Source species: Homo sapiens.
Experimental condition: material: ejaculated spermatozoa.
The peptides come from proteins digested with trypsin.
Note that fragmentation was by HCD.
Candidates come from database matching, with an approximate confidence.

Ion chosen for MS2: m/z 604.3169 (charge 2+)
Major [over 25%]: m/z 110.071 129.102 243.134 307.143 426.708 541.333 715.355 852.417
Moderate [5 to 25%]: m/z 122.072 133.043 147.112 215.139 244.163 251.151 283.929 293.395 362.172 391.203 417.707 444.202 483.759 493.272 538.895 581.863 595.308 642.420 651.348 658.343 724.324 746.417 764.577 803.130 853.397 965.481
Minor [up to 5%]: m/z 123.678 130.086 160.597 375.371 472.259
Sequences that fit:
#1 ELIHGTIHC(cam)K (0.99)
Elemental formula: C52H86N16O15S; Precursor error: +1.1 ppm; Bonds covered: 8 of 9; Taxon: Homo sapiens
Fragment assignments: imm(H) at 110.071, y6 at 715.355, y7++ at 426.708, y7 at 852.417, y1-H2O at 129.102, b2 at 243.134, y2 at 307.143, a2 at 215.139, y3 at 444.202, prec-H2O++ at 595.308, y1 at 147.112, internal-IH at 251.151, imm(C(cam)) at 133.043, b7-H2O at 746.417, y8 at 965.481, b4 at 493.272, y7-H2O++ at 417.707, b6 at 651.348, y5 at 658.343, y1-NH3 at 130.086